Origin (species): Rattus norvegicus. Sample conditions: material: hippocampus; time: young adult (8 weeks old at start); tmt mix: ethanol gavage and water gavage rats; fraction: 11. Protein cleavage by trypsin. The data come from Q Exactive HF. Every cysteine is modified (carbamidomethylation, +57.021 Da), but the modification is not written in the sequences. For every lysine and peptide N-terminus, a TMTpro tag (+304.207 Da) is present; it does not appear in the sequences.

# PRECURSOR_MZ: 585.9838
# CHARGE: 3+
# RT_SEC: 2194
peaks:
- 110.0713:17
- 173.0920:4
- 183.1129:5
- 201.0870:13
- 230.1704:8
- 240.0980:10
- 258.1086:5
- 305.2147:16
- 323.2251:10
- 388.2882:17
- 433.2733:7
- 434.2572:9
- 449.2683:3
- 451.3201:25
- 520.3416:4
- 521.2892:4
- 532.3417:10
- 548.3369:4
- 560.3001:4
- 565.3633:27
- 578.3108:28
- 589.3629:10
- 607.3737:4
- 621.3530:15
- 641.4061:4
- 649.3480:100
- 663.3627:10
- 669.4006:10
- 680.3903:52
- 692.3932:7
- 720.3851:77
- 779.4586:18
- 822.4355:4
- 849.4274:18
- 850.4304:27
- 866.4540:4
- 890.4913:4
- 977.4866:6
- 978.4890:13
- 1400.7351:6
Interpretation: ESGAAEQVDNK
Confidence: 99%
Theoretical neutral mass: 1754.9296 Da; Matched intensity: 74%; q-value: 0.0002; Residues the ladder does not order: none
Ion assignments: internal-AE-CO (173.0920); internal-AE (201.0870); internal-EQ-H2O (240.0980); internal-EQ (258.1086); whole tag (305.2147); b1 (434.2572); y1 (451.3201); b2 (521.2892); y2-NH3 (548.3369); b3-H2O (560.3001); y2 (565.3633); b3 (578.3108); a4 (621.3530); b4 (649.3480); y3-NH3 (663.3627); y3 (680.3903); a5 (692.3932); b5 (720.3851); y4 (779.4586); b6 (849.4274); y5-NH3 (890.4913); b7 (977.4866)